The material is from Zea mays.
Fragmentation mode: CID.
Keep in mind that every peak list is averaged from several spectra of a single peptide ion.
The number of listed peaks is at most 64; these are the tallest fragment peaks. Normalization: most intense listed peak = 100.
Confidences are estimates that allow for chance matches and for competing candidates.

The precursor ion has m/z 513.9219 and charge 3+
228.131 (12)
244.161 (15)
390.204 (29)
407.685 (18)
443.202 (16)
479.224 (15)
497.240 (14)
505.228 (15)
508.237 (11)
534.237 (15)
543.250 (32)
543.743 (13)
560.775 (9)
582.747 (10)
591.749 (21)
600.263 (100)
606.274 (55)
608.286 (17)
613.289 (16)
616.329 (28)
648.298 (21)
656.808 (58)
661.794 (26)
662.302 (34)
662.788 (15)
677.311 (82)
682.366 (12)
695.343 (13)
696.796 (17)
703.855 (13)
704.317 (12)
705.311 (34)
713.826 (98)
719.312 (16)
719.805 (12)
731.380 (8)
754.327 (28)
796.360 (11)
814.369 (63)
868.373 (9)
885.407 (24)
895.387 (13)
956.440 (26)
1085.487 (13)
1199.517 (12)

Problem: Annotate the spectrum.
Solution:
  390.204 y4
  505.228 y5 +D
  606.274 y6 +T
  677.311 y7 +A
  814.369 y8 +H
  407.685 y8(2+)
  885.407 y9 +A
  443.202 y9(2+)
  956.440 y10 +A
  1085.487 y11 +E
  543.250 y11(2+)
  1199.517 y12 +N
  600.263 y12(2+)
  656.808 y13(2+) +I
  713.826 y14(2+) +N
  228.131 b2 +IN
  796.360 y8-H2O
  868.373 y9-NH3
  534.237 y11-H2O(2+)
  591.749 y12-NH3(2+)
  648.298 y13-NH3(2+)
  705.311 y14-NH3(2+)
  508.237 p-NH3(3+)
  543.743 y11(2+) iso1

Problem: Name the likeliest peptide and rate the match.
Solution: ININEAAHATDGTGR
Conf.: 0.99

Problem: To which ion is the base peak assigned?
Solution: It is y12(2+) at m/z 600.263: the last 12 residues (NEAAHATDGTGR), charge 2+.

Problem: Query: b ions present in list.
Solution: b2.